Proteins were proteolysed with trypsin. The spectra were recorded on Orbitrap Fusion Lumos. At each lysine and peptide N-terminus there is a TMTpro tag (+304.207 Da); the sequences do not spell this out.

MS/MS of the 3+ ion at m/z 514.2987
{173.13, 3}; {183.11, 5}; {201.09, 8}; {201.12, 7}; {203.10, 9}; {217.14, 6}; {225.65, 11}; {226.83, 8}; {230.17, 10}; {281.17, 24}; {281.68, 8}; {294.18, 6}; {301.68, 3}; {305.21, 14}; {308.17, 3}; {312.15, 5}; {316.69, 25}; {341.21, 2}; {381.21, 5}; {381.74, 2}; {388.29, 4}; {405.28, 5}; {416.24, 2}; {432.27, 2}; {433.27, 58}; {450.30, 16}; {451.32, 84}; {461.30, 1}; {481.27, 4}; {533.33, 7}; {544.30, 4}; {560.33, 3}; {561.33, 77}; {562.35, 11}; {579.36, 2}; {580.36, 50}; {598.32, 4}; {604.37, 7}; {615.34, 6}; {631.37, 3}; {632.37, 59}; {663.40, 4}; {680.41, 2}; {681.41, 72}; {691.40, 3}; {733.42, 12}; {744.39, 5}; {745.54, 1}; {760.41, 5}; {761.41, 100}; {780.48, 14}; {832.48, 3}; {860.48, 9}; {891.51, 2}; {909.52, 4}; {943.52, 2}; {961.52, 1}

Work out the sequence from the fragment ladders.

The precursor has m/z 514.2987 and charge 3+, which gives a neutral mass of 1539.874 Da.

y series read C-terminus first; origin at water plus a proton (19.018):
y1 451.32: +432.30 = K(+304.21)
y2 580.36: +129.04 = E
y3 681.41: +101.05 = T
y4 780.48: +99.07 = V
y5 909.52: +129.04 = E
Beyond the last y ion, up to the whole peptide (MH+): 631.36 = residues not identified by this step

The b series goes from the N-terminus, and its starting value is a proton (1.007):
b1 433.27: +432.26 = Q with the terminal +304.21
b2 561.33: +128.06 = Q
b3 632.37: +71.04 = A
b4 761.41: +129.04 = E
b5 860.48: +99.07 = V
b6 961.52: +101.04 = T
From the final b ion to the whole peptide (MH+ minus water): 561.35 = tentatively E + K(+304.21), order unknown

It matches QQAEVTEK, which is 1539.875 Da by calculation.

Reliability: 99%
Matched peaks: 451.32 y1 +K, 580.36 y2 +E, 681.41 y3 +T, 341.21 y3++, 780.48 y4 +V, 909.52 y5 +E, 433.27 b1 +Q, 561.33 b2 +Q, 632.37 b3 +A, 761.41 b4 +E, 860.48 b5 +V, 961.52 b6 +T, 562.35 y2-H2O, 281.68 y2-H2O++, 663.40 y3-H2O, 381.74 y4-H2O++, 891.51 y5-H2O, 544.30 b2-NH3, 615.34 b3-NH3, 744.39 b4-NH3, 943.52 b6-H2O, 405.28 a1, 533.33 a2, 604.37 a3, 733.42 a4, 832.48 a5, 173.13 int. VT-CO, 183.11 int. VT-H2O, 201.09 int. AE, 201.12 int. VT, 305.21 cleaved tag